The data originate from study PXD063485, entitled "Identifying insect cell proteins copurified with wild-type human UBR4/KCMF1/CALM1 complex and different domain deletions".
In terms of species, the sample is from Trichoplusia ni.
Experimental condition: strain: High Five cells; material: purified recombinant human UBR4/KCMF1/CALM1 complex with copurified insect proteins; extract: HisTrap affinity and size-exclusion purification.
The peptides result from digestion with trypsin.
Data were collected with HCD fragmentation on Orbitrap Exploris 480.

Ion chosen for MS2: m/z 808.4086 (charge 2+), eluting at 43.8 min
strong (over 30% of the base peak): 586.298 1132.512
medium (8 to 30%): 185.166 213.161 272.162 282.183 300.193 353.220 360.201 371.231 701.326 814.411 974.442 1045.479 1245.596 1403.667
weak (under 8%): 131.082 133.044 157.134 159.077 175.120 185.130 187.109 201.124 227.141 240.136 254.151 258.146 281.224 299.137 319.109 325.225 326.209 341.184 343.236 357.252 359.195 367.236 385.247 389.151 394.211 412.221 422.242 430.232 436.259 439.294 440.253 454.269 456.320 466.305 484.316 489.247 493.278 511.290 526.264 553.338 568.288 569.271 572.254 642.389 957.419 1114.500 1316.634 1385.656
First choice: LVSALSAC[+57.0215]LDPEGQR
Match probability: 99%
Mods: carbamidomethylation on C8 | Chemical formula: C67H114N20O24S | Precursor mass error: -0.6 ppm | Share of listed intensity explained: 91% | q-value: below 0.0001 | Precursor neutral mass: 1614.803 Da | Stretches of unproven order: L1-V2, G13-Q14
Peak assignments: 586.30 -> y(5), 1132.51 -> y(10), 974.44 -> y(8), 1045.48 -> y(9), 185.17 -> a(2), 1403.67 -> y(13), 1245.60 -> y(11), 213.16 -> b(2), 353.22 -> b(4)-H2O, 701.33 -> y(6), 272.16 -> internal SAL, 814.41 -> y(7), 360.20 -> y(3), 282.18 -> b(3)-H2O, 300.19 -> b(3), 371.23 -> b(4), 1316.63 -> y(12), 175.12 -> y(1), 159.08 -> internal SA, 343.24 -> a(4), 569.27 -> y(5)-NH3, 240.14 -> internal VSA-H2O, 254.15 -> internal SAL-H2O, 456.32 -> a(5), 258.15 -> internal VSA, 484.32 -> b(5), 1114.50 -> y(10)-H2O, 359.20 -> internal SALS, 201.12 -> internal LS, 568.29 -> y(5)-H2O, 553.34 -> b(6)-H2O, 131.08 -> internal SA-CO, 133.04 -> Imm-C(cam), 187.11 -> internal VS, 157.13 -> internal AL-CO, 389.15 -> internal C[+57.0215]LD, 185.13 -> internal AL, 1385.66 -> y(13)-H2O, 319.11 -> internal SAC[+57.0215], 642.39 -> b(7), 489.25 -> y(4), 466.31 -> b(5)-H2O, 957.42 -> y(8)-NH3